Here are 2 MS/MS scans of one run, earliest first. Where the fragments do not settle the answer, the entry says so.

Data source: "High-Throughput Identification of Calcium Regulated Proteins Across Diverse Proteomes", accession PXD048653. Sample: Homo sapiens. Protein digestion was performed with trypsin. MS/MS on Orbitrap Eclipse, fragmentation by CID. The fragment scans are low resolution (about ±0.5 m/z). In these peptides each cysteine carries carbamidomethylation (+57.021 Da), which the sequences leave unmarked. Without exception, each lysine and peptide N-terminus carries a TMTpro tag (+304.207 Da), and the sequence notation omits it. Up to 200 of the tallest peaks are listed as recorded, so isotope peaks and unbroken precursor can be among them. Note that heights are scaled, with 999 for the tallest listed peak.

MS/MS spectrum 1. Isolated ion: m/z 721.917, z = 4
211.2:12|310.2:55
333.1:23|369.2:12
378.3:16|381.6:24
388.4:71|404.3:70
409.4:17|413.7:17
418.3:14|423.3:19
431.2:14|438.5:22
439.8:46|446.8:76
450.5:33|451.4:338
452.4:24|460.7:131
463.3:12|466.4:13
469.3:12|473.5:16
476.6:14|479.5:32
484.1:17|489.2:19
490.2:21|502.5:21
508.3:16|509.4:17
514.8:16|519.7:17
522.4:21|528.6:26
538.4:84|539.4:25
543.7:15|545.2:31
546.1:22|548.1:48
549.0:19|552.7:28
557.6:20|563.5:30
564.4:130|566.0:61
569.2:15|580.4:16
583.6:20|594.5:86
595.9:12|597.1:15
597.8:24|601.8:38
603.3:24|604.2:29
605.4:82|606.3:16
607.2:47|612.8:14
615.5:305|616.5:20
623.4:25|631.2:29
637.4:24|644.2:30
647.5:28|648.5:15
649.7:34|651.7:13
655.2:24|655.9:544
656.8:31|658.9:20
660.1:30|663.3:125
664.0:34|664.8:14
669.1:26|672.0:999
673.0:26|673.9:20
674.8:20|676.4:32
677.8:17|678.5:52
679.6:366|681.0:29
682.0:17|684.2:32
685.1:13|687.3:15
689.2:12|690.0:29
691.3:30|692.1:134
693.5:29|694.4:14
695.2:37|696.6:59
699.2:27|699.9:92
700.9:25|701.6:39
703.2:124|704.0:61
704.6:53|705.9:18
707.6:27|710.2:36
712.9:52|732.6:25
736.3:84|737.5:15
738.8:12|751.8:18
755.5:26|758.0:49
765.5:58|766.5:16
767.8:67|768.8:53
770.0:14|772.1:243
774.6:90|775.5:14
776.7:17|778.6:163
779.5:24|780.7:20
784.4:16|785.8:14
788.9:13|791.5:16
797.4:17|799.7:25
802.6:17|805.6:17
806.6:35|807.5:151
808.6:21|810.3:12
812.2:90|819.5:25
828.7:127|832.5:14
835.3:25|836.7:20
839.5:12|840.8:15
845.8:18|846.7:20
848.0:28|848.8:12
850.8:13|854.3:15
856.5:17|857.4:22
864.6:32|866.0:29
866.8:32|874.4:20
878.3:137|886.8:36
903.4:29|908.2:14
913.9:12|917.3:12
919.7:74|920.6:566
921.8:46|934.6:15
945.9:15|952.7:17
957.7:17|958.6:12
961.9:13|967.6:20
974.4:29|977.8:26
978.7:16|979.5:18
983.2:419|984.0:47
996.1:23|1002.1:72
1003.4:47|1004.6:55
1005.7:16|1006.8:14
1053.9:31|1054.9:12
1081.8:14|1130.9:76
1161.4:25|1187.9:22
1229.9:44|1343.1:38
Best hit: VCENIPIVLCGN[Deamidated]KVDIK (98%)
Bonds covered: 10 of 16
What each peak is: y1 = 451.4 | y1 iso1 = 452.4 | b2 or y2 = 564.4 | b8^2 = 615.5 | y12^3 = 655.9 | b9^2 = 672.0 | y3 = 679.6 | y7^2 = 692.1 | y8^2 = 772.1 | y15^3 = 774.6 | y4 = 778.6 | b4 = 807.5 | b4 iso1 = 808.6 | y9^2 = 828.7 | y10^2 = 878.3 | b5 = 920.6 | b5 iso1 = 921.8 | y12^2 = 983.2 | b8 = 1229.9

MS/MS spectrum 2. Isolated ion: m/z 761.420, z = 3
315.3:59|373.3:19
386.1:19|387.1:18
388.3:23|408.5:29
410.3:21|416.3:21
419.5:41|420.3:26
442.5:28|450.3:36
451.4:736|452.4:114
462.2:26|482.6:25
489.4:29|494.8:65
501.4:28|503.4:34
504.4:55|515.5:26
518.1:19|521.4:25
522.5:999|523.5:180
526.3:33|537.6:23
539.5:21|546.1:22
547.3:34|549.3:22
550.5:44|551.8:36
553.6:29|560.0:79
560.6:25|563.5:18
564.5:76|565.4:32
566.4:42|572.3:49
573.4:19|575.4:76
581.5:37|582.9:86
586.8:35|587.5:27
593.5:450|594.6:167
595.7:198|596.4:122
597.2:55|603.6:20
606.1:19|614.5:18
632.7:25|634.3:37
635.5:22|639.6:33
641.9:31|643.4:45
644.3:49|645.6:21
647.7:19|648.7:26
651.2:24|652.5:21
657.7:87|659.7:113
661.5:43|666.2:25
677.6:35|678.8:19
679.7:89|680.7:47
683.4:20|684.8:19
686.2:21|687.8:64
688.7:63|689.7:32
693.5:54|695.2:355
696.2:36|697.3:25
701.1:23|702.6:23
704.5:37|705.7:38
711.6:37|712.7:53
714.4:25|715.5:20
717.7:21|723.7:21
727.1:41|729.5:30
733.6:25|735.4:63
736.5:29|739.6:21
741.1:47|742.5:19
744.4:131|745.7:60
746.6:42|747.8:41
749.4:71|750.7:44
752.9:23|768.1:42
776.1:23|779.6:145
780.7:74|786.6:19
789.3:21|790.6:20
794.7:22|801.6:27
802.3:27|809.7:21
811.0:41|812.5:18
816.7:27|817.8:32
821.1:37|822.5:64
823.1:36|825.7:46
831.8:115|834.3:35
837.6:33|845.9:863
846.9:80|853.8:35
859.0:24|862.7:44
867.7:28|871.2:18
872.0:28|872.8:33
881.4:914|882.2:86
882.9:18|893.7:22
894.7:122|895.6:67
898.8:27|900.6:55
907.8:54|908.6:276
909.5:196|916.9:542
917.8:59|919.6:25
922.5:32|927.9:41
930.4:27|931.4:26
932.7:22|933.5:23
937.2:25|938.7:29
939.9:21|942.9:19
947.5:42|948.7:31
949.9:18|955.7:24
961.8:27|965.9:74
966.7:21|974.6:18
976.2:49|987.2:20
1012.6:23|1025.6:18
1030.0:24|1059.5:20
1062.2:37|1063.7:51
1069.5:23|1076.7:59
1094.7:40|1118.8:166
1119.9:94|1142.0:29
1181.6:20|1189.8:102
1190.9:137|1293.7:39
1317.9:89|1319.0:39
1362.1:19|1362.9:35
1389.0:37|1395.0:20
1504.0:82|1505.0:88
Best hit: NFINN[Deamidated]PLAQADWAAK (70%) / NFIN[Deamidated]NPLAQADWAAK (25%)
These differ only in where the modification sits.
What each peak is (first sequence): b1 = 419.5 | y1 = 451.4 | y1 iso1 = 452.4 | y2 = 522.5 | y2 iso1 = 523.5 | y8^2 = 582.9 | y3 = 593.5 | y3 iso1 = 594.6 | b8^2 = 595.7 | b9^2 = 659.7 | b3 = 679.7 | b3 iso1 = 680.7 | b10^2 = 695.2 | y4 = 779.6 | y4 iso1 = 780.7 | b12^2 = 845.9 | b13^2 = 881.4 | y5 = 894.7 | y5 iso1 = 895.6 | b5 = 908.6 | b5 iso1 = 909.5 | b14^2 = 916.9 | b7 = 1118.8 | b7 iso1 = 1119.9 | b8 = 1189.8 | b9 = 1317.9 | b9 iso1 = 1319.0 | b11 = 1504.0 | b11 iso1 = 1505.0